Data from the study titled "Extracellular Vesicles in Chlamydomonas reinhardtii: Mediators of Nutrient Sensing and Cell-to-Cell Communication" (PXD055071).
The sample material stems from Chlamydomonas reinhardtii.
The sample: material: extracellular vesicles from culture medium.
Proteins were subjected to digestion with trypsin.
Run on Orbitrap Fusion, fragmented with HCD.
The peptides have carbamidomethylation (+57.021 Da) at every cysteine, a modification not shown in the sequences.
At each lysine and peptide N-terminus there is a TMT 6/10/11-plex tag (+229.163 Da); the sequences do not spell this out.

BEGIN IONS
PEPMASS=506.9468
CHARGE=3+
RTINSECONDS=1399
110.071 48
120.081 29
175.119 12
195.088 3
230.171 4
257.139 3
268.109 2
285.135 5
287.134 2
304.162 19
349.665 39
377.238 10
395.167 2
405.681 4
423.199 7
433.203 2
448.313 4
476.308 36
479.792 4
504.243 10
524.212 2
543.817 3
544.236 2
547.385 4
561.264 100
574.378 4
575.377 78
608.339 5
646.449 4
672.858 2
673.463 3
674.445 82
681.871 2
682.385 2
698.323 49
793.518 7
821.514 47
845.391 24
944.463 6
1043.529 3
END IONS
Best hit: FVVVFHGAEER
Conf.: 0.99
Next best: nothing close
Modified residues: only the fixed ones; Elemental formula: C68[13C]4H108N17[15N]O18; Error: -0.5 ppm; Cleavages seen: 10 of 10; Protein: Uncharacterized protein (CHLRE_06g260950v5, A0A2K3DMQ6); Precursor neutral mass: 1517.819 Da
Labelled peaks:
y1 175.12
y2 304.16
y3 433.20
y4 504.24
y5 561.26
y6 698.32
y6(2+) 349.67
y7 845.39
y7(2+) 423.20
y8 944.46
y9 1043.53
b1 377.24
b2 476.31
b3 575.38
b4 674.45
b5 821.51
b6(2+) 479.79
b8(2+) 543.82
b9(2+) 608.34
b10(2+) 672.86
y2-NH3 287.13
y5-NH3 544.24
a2 448.31
a3 547.39
a4 646.45
a5 793.52
int(HG) 195.09
int(FH-CO) 257.14
int(FH) 285.14
int(HGAE) 395.17
Imm-H 110.07
Imm-F 120.08
cleaved tag 230.17